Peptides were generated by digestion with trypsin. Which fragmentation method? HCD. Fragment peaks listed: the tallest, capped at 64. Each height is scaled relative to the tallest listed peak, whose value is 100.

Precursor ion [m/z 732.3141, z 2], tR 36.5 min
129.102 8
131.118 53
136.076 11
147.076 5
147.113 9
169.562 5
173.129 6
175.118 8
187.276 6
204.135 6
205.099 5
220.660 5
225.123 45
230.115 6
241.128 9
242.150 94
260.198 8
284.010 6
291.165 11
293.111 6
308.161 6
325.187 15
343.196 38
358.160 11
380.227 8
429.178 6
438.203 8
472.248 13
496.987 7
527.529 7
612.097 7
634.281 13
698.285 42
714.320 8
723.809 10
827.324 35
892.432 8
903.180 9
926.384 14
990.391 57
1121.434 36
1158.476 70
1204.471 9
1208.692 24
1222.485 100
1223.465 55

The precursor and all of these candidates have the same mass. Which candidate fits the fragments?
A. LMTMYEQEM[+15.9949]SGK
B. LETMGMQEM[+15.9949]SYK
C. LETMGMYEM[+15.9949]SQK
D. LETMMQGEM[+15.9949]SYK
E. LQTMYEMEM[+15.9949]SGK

The answer is LQTMYEMEM[+15.9949]SGK, option E. b and y ions that find a matching peak: 4 for A, 1 for B, 1 for C, 1 for D and 11 for E.

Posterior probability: 95%
Alternative assignments: LQTMYEM[+15.9949]EMSGK [5%]
Identified fragments (top candidate): y1-18 = 129.10 | imm. Y = 136.08 | y1 = 147.11 | y2 = 204.14 | b2-17 = 225.12 | int QT = 230.12 | b2 = 242.15 | y3 = 291.17 | int YE = 293.11 | b3-18 = 325.19 | b3 = 343.20 | y4 = 438.20 | y6 = 698.29 | parent-17^2+ = 723.81 | y7 = 827.32 | y8 = 990.39 | y9 = 1121.43 | y10-64 = 1158.48 | y10-18 = 1204.47 | y10 = 1222.49